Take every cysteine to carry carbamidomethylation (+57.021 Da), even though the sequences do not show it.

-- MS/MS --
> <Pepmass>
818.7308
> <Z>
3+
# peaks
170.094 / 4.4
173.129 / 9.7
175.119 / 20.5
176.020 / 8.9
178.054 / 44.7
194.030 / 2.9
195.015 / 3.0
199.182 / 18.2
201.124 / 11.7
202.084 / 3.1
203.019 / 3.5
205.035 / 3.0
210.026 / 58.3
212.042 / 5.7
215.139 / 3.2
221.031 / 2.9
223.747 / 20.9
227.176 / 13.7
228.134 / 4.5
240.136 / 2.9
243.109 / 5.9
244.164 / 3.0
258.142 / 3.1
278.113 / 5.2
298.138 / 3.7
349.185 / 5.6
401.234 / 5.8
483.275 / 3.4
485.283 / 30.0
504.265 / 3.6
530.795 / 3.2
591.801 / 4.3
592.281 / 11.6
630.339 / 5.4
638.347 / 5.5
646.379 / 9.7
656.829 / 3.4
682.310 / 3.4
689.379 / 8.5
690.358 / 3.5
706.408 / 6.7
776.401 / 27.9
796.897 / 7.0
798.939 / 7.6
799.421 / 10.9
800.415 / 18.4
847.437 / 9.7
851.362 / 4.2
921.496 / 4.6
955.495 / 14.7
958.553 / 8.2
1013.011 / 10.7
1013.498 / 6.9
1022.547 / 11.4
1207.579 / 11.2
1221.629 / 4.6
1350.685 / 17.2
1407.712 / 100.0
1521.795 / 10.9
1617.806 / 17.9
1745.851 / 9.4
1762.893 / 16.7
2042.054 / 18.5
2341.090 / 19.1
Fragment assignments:
m/z 175.119: y1
m/z 591.801: y11^2
m/z 1350.685: y13
m/z 1407.712: y14
m/z 1762.893: y17
m/z 955.495: y18^2
m/z 1013.011: y19^2
m/z 2341.090: y22
m/z 201.124: b2
m/z 1617.806: y16-NH3
m/z 1745.851: y17-NH3
m/z 298.138: b3-H2O
m/z 173.129: a2
Top hit: ISDNDFQNIGPAPRPPSSNSQGR
Chance of being right: 0.90
Error: +0.9 ppm
Protein match: Serine/threonine-protein kinase CLA4 (CLA4, P48562)
Species: Saccharomyces cerevisiae
Precursor neutral mass: 2453.171 Da
Residues the ladder does not order: D3-N4, Q7-I9, P11-A12, P13-G22

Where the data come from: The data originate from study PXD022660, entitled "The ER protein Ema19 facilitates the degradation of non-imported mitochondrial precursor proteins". Organisms in this study: Chlamydomonas reinhardtii and Saccharomyces cerevisiae. The study asks how the ER membrane protein Ema19 affects the fate of mitochondrial precursor proteins that fail to be imported in yeast. Recorded for this sample: material: cell lysate; medium: full medium with 2% glucose; extract: GFP-Trap co-immunoprecipitation, on-bead tryptic digest. Proteolytic enzyme: trypsin. Acquisition was done on Q Exactive HF. Where isotope peaks gave a fragment's charge, it was converted to its singly charged m/z.